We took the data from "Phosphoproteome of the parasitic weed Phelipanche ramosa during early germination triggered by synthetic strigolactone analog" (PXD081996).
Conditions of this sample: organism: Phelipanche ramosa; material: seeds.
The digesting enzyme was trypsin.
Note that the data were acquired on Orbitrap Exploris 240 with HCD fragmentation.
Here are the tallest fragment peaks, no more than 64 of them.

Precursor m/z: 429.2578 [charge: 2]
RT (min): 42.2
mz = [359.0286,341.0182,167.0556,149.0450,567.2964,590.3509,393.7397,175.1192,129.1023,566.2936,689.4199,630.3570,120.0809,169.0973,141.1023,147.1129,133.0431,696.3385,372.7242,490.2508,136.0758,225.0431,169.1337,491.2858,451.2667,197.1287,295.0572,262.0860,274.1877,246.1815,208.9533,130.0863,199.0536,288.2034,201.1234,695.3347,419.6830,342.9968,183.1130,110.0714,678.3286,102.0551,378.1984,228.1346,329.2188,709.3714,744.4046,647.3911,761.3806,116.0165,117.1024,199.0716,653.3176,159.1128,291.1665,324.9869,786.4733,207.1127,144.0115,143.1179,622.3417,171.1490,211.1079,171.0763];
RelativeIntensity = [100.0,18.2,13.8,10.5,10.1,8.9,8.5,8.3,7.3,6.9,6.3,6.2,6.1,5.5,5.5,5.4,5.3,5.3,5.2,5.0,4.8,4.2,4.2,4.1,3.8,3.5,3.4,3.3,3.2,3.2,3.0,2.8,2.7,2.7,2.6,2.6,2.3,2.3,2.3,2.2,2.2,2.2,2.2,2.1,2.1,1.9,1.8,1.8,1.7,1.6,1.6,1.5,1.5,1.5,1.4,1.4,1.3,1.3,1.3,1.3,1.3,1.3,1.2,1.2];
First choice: APVVLSSGK
Certainty: 0.90
Modifications: none
Elemental formula: C38H68N10O12
Explained intensity: 17%
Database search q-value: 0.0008
Residues the ladder does not order: S7-G8
Matched peaks: 129.1023 = y1-18; 130.0863 = y1-17; 141.1023 = a2; 147.1129 = y1; 169.0973 = b2; 291.1665 = y3; 378.1984 = y4; 393.7397 = y8^2; 491.2858 = y5; 590.3509 = y6; 689.4199 = y7; 786.4733 = y8